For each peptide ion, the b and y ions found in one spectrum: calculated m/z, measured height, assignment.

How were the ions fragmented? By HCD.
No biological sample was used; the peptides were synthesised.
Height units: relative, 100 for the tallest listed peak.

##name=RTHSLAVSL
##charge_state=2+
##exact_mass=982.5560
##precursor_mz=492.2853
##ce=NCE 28
# Ion m/z  rel_int  annotation
333.688  100  b6 2+
666.368  68  b6
765.437  63  b7
219.134  57  y2
298.169  28  b5 2+
383.222  27  b7 2+
426.738  27  b8 2+
595.331  16  b5
132.102  12  y1
852.469  11  b8
482.247  6  b4
318.202  5  y3
395.215  5  b3
241.627  4  b4 2+

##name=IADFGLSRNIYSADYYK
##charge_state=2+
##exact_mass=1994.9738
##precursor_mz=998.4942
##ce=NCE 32
# Ion m/z  rel_int  annotation
310.176  100  y2
1523.749  93  b14
147.113  64  y1
473.239  58  y3
848.920  44  y14 2+
300.155  29  b3
1087.589  26  b10
588.266  23  y4
1686.812  21  b15
746.336  20  y6
1250.653  19  b11
974.505  16  b9
762.378  15  b14 2+
185.128  14  b2
659.304  14  y5
909.399  14  y7
504.245  10  b5
1408.722  10  b13
860.462  8  b8
1337.685  8  b12
1849.875  8  b16
487.756  7  b9 2+
544.298  7  b10 2+
906.434  7  y15 2+
941.952  7  y16 2+
617.329  6  b6
1379.659  5  y11
775.386  4  y13 2+
1136.526  4  y9
1549.765  4  y13
669.346  3  b12 2+
1022.483  3  y8
447.224  2  b4
625.830  2  b11 2+
843.910  2  b15 2+
1292.627  2  y10
1492.743  2  y12
1696.833  2  y14
704.361  1  b7
1811.860  1  y15

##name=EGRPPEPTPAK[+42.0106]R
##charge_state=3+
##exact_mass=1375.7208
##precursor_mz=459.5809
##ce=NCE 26
# Ion m/z  rel_int  annotation
513.314  100  y4
257.161  35  y4 2+
666.321  35  b6
711.415  22  y6
356.211  14  y6 2+
432.714  10  b8 2+
624.346  10  y11 2+
382.190  7  b7 2+
864.421  7  b8
416.262  6  y3
614.362  6  y5
343.172  4  b3
333.664  2  b6 2+
345.224  2  y2
537.278  2  b5
175.119  1  y1
440.225  1  b4

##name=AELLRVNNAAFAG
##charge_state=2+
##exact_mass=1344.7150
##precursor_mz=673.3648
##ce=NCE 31
# Ion m/z  rel_int  annotation
1052.585  100  b10
491.277  34  b9 2+
455.759  24  b8 2+
147.076  14  y2
981.548  14  b9
294.145  11  y3
1199.653  11  b11
201.087  9  b2
910.510  9  b8
526.796  8  b10 2+
583.356  5  b5
796.468  5  b7
314.171  3  b3
682.425  3  b6
919.474  2  y9
600.330  1  b11 2+
1032.558  1  y10

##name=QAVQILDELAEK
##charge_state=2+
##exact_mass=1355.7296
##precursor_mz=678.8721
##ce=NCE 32
# Ion m/z  rel_int  annotation
817.430  100  y7
930.514  68  y8
299.171  65  b3
704.346  55  y6
200.103  53  b2
1058.573  39  y9
347.193  34  y3
1157.641  32  y10
589.319  30  y5
147.113  27  y1
460.277  24  y4
276.155  23  y2
409.219  23  y7 2+
427.230  10  b4
1228.678  7  y11
540.314  4  b5
529.790  2  y9 2+
897.468  2  b8
1210.631  2  b11
579.324  1  y10 2+

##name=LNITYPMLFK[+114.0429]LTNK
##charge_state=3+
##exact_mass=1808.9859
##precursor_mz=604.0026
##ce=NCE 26
# Ion m/z  rel_int  annotation
603.339  100  y9 2+
228.134  50  b2
684.871  48  y10 2+
791.937  41  y12 2+
735.395  33  y11 2+
864.494  28  y6
1205.671  25  y9
848.958  13  y13 2+
717.425  9  y5
977.578  8  y7
261.156  7  y2
341.218  7  b3
432.751  7  y6 2+
475.287  7  y4
362.203  6  y3
833.423  6  b7
702.382  5  b6
1108.618  5  y8
147.113  4  y1
489.293  4  y7 2+
946.507  4  b8
605.329  3  b5
1368.734  3  y10
359.216  2  y5 2+
442.266  2  b4
1469.782  2  y11

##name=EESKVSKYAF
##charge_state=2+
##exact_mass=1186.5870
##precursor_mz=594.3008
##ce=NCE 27
# Ion m/z  rel_int  annotation
465.258  100  y8 2+
237.123  73  y2
511.761  70  b9 2+
615.314  64  y5
166.086  57  y1
714.382  53  y6
929.509  40  y8
259.092  37  b2
573.288  29  b5
529.779  22  y9 2+
951.478  22  b8
400.187  17  y3
788.415  17  b7
528.282  16  y4
842.477  16  y7
476.243  15  b8 2+
1022.515  13  b9
421.742  11  y7 2+
660.320  11  b6
474.219  10  b4
346.124  8  b3
1058.552  2  y9

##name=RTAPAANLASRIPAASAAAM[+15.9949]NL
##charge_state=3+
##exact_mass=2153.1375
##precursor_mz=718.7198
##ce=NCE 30
# Ion m/z  rel_int  annotation
845.971  100  b18 2+
881.490  92  b19 2+
810.452  67  b17 2+
955.007  42  b20 2+
611.854  37  b12 2+
774.934  34  b16 2+
555.312  31  b11 2+
731.418  30  b15 2+
246.145  28  y2
695.899  19  b14 2+
682.363  18  b7
393.180  17  y3
132.102  8  y1
398.227  8  b8 2+
433.746  5  b9 2+
464.217  5  y4
932.451  4  y10
1012.029  4  b21 2+
341.685  3  b7 2+
568.320  3  b6
660.381  3  b13 2+
795.447  3  b8
497.283  2  b5
477.262  1  b10 2+
606.292  1  y6
680.356  1  y14 2+
693.324  1  y7

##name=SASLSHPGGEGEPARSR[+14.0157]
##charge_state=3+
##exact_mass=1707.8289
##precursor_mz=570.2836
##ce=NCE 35
# Ion m/z  rel_int  annotation
563.784  100  y11 2+
675.829  23  y13 2+
775.887  11  y15 2+
300.682  10  y5 2+
632.313  10  y12 2+
515.257  9  y10 2+
159.076  8  b2
246.108  8  b3
393.714  6  y7 2+
732.371  6  y14 2+
600.358  4  y5
189.135  3  y1
1126.560  3  y11
486.746  2  y9 2+
276.167  1  y2
446.225  1  b5
786.422  1  y7
1029.507  1  y10

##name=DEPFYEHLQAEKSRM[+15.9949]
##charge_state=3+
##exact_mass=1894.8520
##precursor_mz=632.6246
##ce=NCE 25
# Ion m/z  rel_int  annotation
826.398  100  y13 2+
245.077  41  b2
704.338  33  y11 2+
777.872  22  y12 2+
622.806  15  y10 2+
558.285  7  y9 2+
166.053  4  y1

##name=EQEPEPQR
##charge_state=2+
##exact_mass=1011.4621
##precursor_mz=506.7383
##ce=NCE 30
# Ion m/z  rel_int  annotation
626.326  100  y5
400.230  51  y3
313.666  31  y5 2+
755.368  27  y6
258.108  14  b2
175.119  7  y1
529.273  6  y4
387.151  3  b3

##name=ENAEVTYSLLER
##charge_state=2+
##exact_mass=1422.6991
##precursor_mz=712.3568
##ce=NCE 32
# Ion m/z  rel_int  annotation
881.473  100  y7
980.541  53  y8
780.425  38  y6
617.362  31  y5
244.093  26  b2
1109.584  24  y9
315.130  21  b3
1180.621  19  y10
175.119  17  y1
444.173  11  b4
417.246  10  y3
304.162  8  y2
530.330  8  y4
543.241  2  b5

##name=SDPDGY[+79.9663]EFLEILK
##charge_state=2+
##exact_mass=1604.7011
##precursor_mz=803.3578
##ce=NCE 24
# Ion m/z  rel_int  annotation
702.328  100  y11 2+
1191.570  4  y9
260.197  2  y2
502.324  2  y4
759.842  2  y12 2+
891.519  2  y7
1306.597  2  y10
147.113  1  y1
203.066  1  b2
373.281  1  y3
715.197  1  b6
762.476  1  y6
1104.392  1  b9
1134.548  1  y8
1346.519  1  b11
1403.649  1  y11